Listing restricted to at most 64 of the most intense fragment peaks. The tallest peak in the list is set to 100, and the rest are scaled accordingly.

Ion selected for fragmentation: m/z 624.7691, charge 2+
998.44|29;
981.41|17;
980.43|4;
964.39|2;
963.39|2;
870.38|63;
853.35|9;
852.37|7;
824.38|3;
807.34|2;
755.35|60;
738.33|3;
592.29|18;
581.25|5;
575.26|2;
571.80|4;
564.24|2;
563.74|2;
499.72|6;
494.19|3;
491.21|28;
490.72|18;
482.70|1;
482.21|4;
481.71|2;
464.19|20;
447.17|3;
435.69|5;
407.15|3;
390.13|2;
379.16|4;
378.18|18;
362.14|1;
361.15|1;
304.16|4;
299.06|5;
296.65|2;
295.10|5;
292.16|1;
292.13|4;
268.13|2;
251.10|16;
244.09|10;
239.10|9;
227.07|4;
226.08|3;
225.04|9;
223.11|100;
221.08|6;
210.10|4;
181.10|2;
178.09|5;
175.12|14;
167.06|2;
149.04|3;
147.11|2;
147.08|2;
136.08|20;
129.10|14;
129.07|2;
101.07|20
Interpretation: SYQN[+0.9840]YKC[+57.0215]ER
Chance of being right: 99%
Modifications: deamidation on N4 and carbamidomethylation on C7
Chemical formula: C52H77N15O19S
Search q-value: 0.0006
Residues whose order the peaks leave open: none
Explained peaks:
101.07: immonium Q
136.08: immonium Y
175.12: y(1)
223.11: a(2)
244.09: internal QN[+0.9840]
251.10: b(2)
292.13: internal YQ
292.16: internal YK
296.65: y(4)++
304.16: y(2)
361.15: b(3)-H2O
362.14: b(3)-NH3
378.18: y(5)++
379.16: b(3)
407.15: internal YQN[+0.9840]
435.69: y(6)++
447.17: y(3)-NH3
464.19: y(3)
490.72: y(7)-H2O++
491.21: y(7)-NH3++
494.19: b(4)
499.72: y(7)++
575.26: y(4)-NH3
581.25: y(8)++
592.29: y(4)
738.33: y(5)-NH3
755.35: y(5)
852.37: y(6)-H2O
853.35: y(6)-NH3
870.38: y(6)
980.43: y(7)-H2O
981.41: y(7)-NH3
998.44: y(7)

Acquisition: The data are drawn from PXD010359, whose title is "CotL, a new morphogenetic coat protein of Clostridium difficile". The sample was obtained from Clostridioides difficile 630. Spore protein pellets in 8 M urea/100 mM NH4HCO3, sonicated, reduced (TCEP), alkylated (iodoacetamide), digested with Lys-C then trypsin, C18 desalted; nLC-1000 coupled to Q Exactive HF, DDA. Recorded for this sample: strain: 630; material: spores; extract: total spore proteins, urea 8 M. Protease: trypsin. The mass spectrometer used was Q Exactive HF, with HCD as the fragmentation method.